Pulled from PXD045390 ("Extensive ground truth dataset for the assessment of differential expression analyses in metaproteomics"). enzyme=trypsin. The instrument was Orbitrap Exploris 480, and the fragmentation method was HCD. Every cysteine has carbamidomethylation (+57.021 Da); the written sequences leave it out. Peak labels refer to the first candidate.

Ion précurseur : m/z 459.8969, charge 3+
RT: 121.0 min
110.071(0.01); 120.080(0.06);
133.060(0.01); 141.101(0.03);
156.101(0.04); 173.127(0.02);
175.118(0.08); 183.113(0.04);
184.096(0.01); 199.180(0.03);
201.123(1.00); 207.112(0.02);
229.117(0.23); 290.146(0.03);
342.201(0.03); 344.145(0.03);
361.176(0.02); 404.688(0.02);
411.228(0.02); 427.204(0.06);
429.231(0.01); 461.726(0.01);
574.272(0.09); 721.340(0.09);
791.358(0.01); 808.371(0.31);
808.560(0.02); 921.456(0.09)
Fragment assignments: 175.118 (y1), 290.146 (y2), 427.204 (y3), 574.272 (y4), 721.340 (y5), 361.176 (y5++), 808.371 (y6), 404.688 (y6++), 921.456 (y7), 229.117 (b2), 344.145 (b3), 201.123 (a2), 342.201 (internal IDL), 429.231 (internal DLLS), 110.071 (H immonium), 120.080 (F immonium)
Hits:
  DIDLLSFFHDR (confidence 99%)
PTMs: none
Theoretical neutral mass: 1376.6725 Da
Mass error: -2.6 ppm
Order taken from the database: D1-I2